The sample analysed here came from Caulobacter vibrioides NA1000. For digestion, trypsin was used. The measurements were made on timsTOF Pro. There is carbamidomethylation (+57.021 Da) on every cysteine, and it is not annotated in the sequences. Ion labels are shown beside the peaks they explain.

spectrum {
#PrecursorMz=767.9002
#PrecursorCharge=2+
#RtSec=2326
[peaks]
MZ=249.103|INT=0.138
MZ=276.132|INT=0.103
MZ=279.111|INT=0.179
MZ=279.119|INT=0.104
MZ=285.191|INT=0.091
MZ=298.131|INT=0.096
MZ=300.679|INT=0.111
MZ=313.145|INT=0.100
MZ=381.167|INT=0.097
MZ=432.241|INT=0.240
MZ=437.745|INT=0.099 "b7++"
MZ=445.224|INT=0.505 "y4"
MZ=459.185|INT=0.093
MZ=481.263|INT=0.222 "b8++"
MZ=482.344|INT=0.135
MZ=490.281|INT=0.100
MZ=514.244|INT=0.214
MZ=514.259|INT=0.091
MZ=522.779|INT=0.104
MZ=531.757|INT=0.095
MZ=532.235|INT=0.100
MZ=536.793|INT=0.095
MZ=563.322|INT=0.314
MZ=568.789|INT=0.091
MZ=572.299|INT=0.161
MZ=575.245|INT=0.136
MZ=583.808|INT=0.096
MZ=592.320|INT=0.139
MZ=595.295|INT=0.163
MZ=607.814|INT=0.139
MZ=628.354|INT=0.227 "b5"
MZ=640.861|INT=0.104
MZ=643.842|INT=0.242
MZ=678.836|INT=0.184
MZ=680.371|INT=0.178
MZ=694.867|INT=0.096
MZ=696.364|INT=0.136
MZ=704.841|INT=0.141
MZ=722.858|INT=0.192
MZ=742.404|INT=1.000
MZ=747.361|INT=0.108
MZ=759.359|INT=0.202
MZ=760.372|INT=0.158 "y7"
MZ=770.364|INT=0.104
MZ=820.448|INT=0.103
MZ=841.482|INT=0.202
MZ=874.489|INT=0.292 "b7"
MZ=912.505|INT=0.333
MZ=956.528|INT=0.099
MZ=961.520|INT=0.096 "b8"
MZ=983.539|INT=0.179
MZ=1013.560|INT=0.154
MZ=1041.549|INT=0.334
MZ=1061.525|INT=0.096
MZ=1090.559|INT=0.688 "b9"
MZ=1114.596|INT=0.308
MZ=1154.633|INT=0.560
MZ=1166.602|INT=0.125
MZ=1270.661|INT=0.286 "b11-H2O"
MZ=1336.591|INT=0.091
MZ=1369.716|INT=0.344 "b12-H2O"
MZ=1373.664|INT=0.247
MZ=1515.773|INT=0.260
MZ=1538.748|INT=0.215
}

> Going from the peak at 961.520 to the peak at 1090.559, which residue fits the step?
Subtraction gives 129.039, which matches the residue mass of glutamate (E) (129.043).

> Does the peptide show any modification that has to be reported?
No, there is none to report.

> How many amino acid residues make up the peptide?
The peptide has 13 residues.

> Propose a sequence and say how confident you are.
#1 RFQPVFVSEPTVE, probability 99%